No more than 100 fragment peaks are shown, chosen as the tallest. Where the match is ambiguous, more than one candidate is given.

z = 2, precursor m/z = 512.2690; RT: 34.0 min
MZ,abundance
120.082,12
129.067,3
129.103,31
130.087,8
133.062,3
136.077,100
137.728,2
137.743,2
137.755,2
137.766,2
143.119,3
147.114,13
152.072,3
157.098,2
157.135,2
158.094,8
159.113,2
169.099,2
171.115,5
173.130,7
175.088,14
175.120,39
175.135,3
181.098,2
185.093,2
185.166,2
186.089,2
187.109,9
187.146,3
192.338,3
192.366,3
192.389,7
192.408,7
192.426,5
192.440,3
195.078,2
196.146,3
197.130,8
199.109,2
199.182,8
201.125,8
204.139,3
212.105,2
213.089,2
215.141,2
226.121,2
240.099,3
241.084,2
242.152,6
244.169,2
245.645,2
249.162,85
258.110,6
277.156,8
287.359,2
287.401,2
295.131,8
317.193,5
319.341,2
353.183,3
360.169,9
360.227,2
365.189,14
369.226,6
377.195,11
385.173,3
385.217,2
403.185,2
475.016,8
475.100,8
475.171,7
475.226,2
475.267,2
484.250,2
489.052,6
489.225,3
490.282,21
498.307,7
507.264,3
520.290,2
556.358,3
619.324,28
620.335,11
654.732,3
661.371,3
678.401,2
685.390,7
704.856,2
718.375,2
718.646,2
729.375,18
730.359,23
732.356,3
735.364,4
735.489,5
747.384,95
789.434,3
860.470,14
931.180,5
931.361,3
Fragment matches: 136.077 immonium Y, 158.094 y1-17, 175.120 y1, 240.099 int. QE-18, 242.152 int. IQ, 249.162 a2, 258.110 int. QE, 277.156 b2, 360.169 y2-17, 365.189 y5-18(2+), 377.195 y2, 490.282 y3, 619.324 y4, 729.375 y5-18, 730.359 y5-17, 747.384 y5, 860.470 y6
Suggested sequence: YIQELW[Oxidation]R, fairly confident, 90%
Modifications: oxidation on W6; Formula: C48H70N12O13; Monoisotopic mass: 1022.5185 Da; Precursor error: +4.8 ppm; Share of listed intensity explained: 57%; Cleavages seen: 6 of 6; Protein: Large ribosomal subunit protein eL15 (RPL15, P61313); Position in protein: 6-12

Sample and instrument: Derived from Homo sapiens. Sample conditions: strain: HEK293T; material: cells; genotype: stable expression of C-terminal SFB-tagged SLX4IP; treatment: mitomycin C; dose: 100 ng/ml; time: 24 h; extract: tandem affinity purification (streptavidin and S-protein beads). For digestion, trypsin was used. For these measurements the instrument was Q Exactive and fragmentation was done by HCD.